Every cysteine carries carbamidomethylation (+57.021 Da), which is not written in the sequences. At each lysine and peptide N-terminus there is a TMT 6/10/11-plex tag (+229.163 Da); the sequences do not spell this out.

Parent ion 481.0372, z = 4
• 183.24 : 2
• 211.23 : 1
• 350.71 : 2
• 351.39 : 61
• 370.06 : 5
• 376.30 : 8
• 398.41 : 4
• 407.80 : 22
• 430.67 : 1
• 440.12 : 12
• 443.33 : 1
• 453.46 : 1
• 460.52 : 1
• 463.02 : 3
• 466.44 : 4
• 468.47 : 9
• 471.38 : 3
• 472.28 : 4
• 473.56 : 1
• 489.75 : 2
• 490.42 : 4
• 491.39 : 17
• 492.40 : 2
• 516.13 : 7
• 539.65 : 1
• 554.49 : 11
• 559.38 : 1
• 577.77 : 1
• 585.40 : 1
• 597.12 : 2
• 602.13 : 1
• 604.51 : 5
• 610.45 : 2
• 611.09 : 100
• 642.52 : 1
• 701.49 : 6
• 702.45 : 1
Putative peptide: IRDVQHELPLDK
Match confidence: 99%
Chemical formula: C80[13C]8H147N21[15N]2O24
Calculated mass: 1920.1198 Da
Intensity explained: 81%
Bond coverage: 6 of 11
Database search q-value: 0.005
From protein: Complex I intermediate-associated protein 30, mitochondrial (NDUFAF1, Q9Y375)
Position in protein: 267-278
Protein's organism: Homo sapiens
Order not fixed by the main ion series: I1-H6
Fragment annotation:
376.30  y1
491.39  y2
604.51  y3
701.49  y4
351.39  y4++
472.28  y6++
554.49  b7++
611.09  b8++
440.12  b9+++
471.38  a2
407.80  y5++ or b8+++
492.40  y2 isotope
702.45  y4 isotope

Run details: The specimen is from Homo sapiens. Digestion was done with trypsin. Spectra were recorded on Orbitrap Fusion Lumos using CID fragmentation. Fragment tolerance: 0.5 m/z.